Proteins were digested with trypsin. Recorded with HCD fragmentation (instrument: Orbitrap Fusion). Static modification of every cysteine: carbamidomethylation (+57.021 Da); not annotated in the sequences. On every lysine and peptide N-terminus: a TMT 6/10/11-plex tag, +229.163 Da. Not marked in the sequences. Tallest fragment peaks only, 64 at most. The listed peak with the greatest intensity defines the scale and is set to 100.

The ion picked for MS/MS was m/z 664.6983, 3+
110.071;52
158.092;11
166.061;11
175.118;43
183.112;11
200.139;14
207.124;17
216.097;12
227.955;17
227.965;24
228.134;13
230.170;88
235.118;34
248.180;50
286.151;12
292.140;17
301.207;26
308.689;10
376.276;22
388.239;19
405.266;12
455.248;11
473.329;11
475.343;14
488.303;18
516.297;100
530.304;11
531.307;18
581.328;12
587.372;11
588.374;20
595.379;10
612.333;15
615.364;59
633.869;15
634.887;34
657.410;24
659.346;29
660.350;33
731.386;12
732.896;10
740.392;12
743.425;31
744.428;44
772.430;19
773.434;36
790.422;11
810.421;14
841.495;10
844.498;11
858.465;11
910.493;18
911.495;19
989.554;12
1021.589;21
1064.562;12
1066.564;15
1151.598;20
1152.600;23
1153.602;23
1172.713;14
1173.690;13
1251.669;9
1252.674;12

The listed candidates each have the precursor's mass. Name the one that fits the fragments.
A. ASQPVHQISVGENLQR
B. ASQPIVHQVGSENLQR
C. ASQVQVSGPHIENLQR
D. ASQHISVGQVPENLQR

C, which is ASQVQVSGPHIENLQR.

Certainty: 99%
Labelled peaks: 110.071 immonium H, 158.092 y1-17, 175.118 y1, 230.170 intact tag, 286.151 y2-17, 292.140 int GPH, 301.207 b1, 388.239 b2, 455.248 y7^2, 488.303 a3, 516.297 b3, 530.304 y4, 587.372 a4, 615.364 b4, 659.346 y5, 743.425 b5, 772.430 y6, 1066.564 b9-17